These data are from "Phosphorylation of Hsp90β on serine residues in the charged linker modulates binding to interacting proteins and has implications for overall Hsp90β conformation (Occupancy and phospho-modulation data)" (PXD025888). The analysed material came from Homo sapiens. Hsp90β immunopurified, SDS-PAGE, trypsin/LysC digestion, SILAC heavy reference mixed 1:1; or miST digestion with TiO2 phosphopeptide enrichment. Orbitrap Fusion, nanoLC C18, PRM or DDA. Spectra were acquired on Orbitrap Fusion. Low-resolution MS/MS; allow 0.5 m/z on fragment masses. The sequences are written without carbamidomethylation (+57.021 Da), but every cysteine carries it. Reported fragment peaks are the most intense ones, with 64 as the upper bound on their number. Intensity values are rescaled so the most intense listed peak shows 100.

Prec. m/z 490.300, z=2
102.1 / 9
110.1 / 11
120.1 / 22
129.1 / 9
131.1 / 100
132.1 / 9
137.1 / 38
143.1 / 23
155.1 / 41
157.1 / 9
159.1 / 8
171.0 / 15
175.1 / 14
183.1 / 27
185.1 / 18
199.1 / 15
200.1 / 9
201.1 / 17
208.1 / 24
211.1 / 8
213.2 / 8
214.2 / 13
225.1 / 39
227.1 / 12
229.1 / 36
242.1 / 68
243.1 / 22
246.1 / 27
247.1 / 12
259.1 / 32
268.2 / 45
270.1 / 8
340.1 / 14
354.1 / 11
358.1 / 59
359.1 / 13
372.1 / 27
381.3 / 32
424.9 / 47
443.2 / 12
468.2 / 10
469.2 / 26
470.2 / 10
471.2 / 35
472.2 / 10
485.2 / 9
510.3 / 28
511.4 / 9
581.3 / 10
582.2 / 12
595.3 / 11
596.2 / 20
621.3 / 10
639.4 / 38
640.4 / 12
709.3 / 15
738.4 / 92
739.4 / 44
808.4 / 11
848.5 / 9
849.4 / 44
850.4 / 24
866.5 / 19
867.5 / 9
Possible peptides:
- LQVEELLK(+8), probability 75%
- LQVEEILK(+8), probability 25%
Mass alone cannot separate the I and L versions.
Identified fragments, assuming the first: y1 (155.1) | y2 (268.2) | y3 (381.3) | y4 (510.3) | y5 (639.4) | y6 (738.4) | y7 (866.5) | b2 (242.1) | y1-H2O (137.1) | y5-H2O (621.3) | b2-NH3 (225.1) | b5-H2O (581.3) | b5-NH3 (582.2) | b7-NH3 (808.4) | a2 (214.2) | y4+i (511.4) | y5+i (640.4) | y6+i (739.4) | y7+i (867.5)